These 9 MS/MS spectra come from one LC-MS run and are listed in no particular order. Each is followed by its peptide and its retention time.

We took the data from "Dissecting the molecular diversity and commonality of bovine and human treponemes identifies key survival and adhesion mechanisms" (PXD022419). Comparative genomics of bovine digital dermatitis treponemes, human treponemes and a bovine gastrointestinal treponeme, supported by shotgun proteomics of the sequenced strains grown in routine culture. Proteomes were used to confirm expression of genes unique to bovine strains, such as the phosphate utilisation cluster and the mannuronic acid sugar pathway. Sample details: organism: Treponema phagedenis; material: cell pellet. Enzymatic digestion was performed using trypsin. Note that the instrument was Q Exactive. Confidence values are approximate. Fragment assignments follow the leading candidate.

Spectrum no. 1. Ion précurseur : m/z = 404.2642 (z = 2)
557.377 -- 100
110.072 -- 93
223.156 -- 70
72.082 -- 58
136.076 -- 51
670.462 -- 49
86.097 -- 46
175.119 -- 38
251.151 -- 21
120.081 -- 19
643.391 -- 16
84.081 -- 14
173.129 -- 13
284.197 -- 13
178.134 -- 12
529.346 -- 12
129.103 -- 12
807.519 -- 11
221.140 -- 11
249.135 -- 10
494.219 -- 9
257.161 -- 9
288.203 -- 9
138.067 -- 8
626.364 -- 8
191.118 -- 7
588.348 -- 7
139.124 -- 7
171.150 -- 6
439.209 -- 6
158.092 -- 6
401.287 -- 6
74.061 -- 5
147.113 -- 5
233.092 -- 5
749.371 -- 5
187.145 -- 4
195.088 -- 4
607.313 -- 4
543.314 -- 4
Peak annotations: y1 +R 175.119; y5 557.377; y6 +I 670.462; b2 +HI 251.151; y1-NH3 158.092; y2-NH3 257.161; a2 223.156; precursor 807.519; IGI internal 284.197; immonium V 72.082; immonium L/I 86.097; immonium H 110.072
Top candidate: HIGIIVR
Probability correct: 0.98
RT (min): 29.8

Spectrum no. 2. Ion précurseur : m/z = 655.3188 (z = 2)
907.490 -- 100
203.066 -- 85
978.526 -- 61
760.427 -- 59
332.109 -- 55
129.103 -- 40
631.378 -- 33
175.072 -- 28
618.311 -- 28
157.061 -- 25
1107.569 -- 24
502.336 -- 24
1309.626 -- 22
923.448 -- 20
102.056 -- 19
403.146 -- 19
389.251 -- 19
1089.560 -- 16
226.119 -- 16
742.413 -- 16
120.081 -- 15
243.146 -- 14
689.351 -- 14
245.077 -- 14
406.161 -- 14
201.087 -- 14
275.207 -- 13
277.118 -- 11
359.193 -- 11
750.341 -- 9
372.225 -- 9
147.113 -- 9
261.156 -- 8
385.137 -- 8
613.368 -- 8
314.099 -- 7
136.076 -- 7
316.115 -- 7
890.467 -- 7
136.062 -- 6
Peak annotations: y1 +K 147.113; y2 +K 275.207; y3 +N 389.251; y4 +L 502.336; y5 +E 631.378; y6 +E 760.427; y7 +F 907.490; y8 +A 978.526; y9 +E 1107.569; b2 +SD 203.066; b3 +E 332.109; b4 +A 403.146; y1-H2O 129.103; y3-NH3 372.225; y5-H2O 613.368; y6-H2O 742.413; y7-NH3 890.467; y9-H2O 1089.560; b3-H2O 314.099; b4-H2O 385.137; a2 175.072; precursor 1309.626; EA internal 201.087; NK internal 243.146; DE internal 245.077; FE internal 277.118; DEA internal 316.115; FEE internal 406.161; immonium E 102.056; immonium F 120.081
Top candidate: SDEAFEELNKK
Probability correct: 0.99
RT (min): 31.0

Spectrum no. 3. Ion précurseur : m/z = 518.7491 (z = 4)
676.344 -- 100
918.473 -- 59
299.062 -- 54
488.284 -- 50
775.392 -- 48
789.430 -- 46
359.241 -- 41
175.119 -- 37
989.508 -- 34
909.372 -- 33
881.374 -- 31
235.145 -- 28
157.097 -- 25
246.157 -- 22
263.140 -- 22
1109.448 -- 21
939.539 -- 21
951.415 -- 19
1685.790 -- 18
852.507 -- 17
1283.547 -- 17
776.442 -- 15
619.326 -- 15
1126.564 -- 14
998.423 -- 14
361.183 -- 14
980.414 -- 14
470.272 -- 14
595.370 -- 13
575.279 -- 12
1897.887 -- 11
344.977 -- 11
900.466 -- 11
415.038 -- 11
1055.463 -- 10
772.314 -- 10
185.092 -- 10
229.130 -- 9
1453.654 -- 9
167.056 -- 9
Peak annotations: y1 +R 175.119; y2 +A 246.157; y3 +I 359.241; y4 +E 488.284; y5 +M 619.326; y6 +G 676.344; y7 +I 789.430; y8 +E 918.473; y9 +A 989.508; y10 +H 1126.564; y15 1685.790; b2 +GV 157.097; b12 1283.547; b14 +IG 1453.654; y2-NH3 229.130; y4-H2O 470.272; y8-H2O 900.466
Top candidate: GVETDSDKNHAEIGMEIAR
Probability correct: 0.99
RT (min): 34.1

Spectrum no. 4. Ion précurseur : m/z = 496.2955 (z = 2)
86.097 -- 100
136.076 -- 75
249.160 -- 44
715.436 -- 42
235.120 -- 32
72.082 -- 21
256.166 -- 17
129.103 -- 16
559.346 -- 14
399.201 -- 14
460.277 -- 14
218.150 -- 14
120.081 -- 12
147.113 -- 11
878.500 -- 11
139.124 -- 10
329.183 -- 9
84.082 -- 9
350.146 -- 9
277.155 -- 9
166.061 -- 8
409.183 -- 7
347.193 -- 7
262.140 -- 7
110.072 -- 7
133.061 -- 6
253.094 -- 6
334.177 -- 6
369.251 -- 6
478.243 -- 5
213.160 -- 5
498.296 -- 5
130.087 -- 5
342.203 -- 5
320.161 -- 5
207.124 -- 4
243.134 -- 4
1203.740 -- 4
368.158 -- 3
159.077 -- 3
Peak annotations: y1 +K 147.113; y2 +A 218.150; y3 +E 347.193; y4 +L 460.277; y5 +V 559.346; y7 +GV 715.436; y8 +Y 878.500; b2 +LY 277.155; b3 +G 334.177; y1-H2O 129.103; y1-NH3 130.087; y3-H2O 329.183; a2 249.160; VL internal 213.160; LE internal 243.134; GVV internal 256.166; YGV internal 320.161; VLE internal 342.203; GVVL internal 369.251; immonium V 72.082; immonium K-NH3 84.082; immonium L/I 86.097; immonium Y 136.076
Top candidate: LYGVVLEAK
Probability correct: 0.99
RT (min): 45.9

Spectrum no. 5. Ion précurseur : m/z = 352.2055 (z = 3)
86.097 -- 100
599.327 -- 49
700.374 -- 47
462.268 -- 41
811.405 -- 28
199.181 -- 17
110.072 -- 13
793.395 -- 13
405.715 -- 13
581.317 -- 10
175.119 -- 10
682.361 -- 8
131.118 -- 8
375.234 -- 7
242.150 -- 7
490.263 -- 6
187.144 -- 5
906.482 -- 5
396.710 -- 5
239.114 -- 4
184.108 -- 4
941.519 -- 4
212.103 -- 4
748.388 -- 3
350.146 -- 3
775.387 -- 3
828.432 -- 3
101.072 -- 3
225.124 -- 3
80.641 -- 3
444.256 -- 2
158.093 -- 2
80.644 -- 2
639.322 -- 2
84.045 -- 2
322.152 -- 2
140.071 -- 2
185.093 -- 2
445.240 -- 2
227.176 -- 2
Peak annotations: y1 +R 175.119; y3 +SI 375.234; y4 +S 462.268; y5 +H 599.327; y6 +T 700.374; y7 +Q 828.432; y8 +L 941.519; b2 +LL 227.176; y1-NH3 158.093; y4-H2O 444.256; y4-NH3 445.240; y5-H2O 581.317; y6-H2O 682.361; y7-NH3 811.405; y7-H2O++ 405.715; a2 199.181; TH internal 239.114; LQ internal 242.150; immonium Q-NH3 84.045; immonium L/I 86.097; immonium Q 101.072; immonium H 110.072
Top candidate: LLQTHSSIR
Probability correct: 0.99
RT (min): 21.5

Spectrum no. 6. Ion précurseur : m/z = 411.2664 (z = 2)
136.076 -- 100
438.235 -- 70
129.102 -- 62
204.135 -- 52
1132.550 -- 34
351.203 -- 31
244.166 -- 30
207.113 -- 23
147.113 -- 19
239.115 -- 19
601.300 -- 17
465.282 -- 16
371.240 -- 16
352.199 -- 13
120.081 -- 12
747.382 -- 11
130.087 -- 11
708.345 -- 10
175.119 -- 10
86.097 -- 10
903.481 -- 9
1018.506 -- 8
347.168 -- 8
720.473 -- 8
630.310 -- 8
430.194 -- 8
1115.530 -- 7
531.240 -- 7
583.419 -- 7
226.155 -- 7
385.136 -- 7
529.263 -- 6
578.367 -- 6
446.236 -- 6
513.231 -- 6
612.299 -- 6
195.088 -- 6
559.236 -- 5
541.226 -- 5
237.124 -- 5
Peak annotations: y1 +K 147.113; y2 +P 244.166; y5 +III 583.419; y6 +H 720.473; b2 +TH 239.115; b3 +I 352.199; b4 +I 465.282; b5 +I 578.367; y1-H2O 129.102; y1-NH3 130.087; y2-H2O 226.155; immonium L/I 86.097
Top candidate: THIIIPK
Probability correct: 0.99
Looks chimeric with: VKEGDTYSFGK (3+, m/z 410.87): y2 204.135; y3 351.203; y4 438.235; b5 529.263; y5 601.300; b6 630.310
RT (min): 26.7

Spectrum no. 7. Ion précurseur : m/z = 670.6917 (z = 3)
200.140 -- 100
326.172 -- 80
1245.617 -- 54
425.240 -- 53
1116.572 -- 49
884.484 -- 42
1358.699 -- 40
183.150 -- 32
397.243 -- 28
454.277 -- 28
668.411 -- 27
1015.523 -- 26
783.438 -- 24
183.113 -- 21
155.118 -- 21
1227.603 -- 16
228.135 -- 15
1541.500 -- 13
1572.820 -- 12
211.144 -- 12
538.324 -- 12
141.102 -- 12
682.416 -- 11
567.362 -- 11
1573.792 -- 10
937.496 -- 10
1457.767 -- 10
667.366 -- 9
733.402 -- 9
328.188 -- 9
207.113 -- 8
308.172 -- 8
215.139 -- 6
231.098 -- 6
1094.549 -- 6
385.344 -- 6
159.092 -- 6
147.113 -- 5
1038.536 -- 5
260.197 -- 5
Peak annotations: y1 +K 147.113; y2 +L 260.197; y4 +GH 454.277; y5 +I 567.362; y6 +T 668.411; y7 +D 783.438; y8 +T 884.484; y9 +M 1015.523; y10 +T 1116.572; y11 +E 1245.617; y12 +I 1358.699; y13 +V 1457.767; b2 +NI 228.135; y11-H2O 1227.603; a2 200.140; IP-CO internal 183.150; IP internal 211.144; TI internal 215.139; ET internal 231.098; IGH internal 308.172; PID internal 326.172; IDV internal 328.188; PIDV internal 425.240; PIDVI internal 538.324; PIDVIE internal 667.366
Top candidate: NIPIDVIETMTDTIGHLK
Probability correct: 0.99
RT (min): 80.6

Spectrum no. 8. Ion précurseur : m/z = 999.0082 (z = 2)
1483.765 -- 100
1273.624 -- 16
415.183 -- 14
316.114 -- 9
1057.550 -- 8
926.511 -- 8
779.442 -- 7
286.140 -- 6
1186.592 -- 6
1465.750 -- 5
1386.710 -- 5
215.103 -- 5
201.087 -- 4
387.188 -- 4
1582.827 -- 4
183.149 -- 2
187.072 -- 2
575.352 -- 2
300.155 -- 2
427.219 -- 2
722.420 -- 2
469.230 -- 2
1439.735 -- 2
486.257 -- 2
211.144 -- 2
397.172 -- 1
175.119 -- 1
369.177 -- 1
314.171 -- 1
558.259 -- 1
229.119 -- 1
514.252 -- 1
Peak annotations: y1 +R 175.119; y5 575.352; y6 +F 722.420; y7 +G 779.442; y8 +F 926.511; y9 +M 1057.550; y10 +E 1186.592; y11 +S 1273.624; y12 +L 1386.710; y13 +P 1483.765; y14 +V 1582.827; b2 +VD 215.103; b3 +A 286.140; b4 +E 415.183; b5 +V 514.252; y13-H2O 1465.750; b4-H2O 397.172; a4 387.188; a5 486.257; PL-CO internal 183.149; DA internal 187.072; AE internal 201.087; PL internal 211.144; EV internal 229.119; AEV internal 300.155; DAE internal 316.114; PLSE internal 427.219; PLSEM internal 558.259
Top candidate: VDAEVPLSEMFGFSTVLR
Probability correct: 0.99
RT (min): 83.1

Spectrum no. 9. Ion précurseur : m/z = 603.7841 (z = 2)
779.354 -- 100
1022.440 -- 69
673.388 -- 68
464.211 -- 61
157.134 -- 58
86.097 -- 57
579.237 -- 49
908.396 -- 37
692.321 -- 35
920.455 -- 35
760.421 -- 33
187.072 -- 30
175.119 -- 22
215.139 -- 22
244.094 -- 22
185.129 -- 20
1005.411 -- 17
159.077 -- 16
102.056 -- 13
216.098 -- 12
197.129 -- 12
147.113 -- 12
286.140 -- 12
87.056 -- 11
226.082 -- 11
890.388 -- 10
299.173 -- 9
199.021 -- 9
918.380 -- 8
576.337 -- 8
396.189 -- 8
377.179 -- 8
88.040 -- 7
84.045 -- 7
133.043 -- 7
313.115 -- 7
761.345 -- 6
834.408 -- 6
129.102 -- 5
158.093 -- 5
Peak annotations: y1 +R 175.119; y3 +SD 377.179; y4 +S 464.211; y5 +D 579.237; y6 +L 692.321; y7 +S 779.354; y8 +E 908.396; y9 +N 1022.440; b2 +AL 185.129; b3 +N 299.173; y1-NH3 158.093; y7-H2O 761.345; y8-H2O 890.388; y9-NH3 1005.411; a2 157.134; NE-CO internal 216.098; NE-H2O internal 226.082; NE internal 244.094; immonium E-H2O 84.045; immonium L/I 86.097; immonium N 87.056; immonium D 88.040; immonium E 102.056
Top candidate: ALNESLDSSDR
Probability correct: 0.99
RT (min): 29.0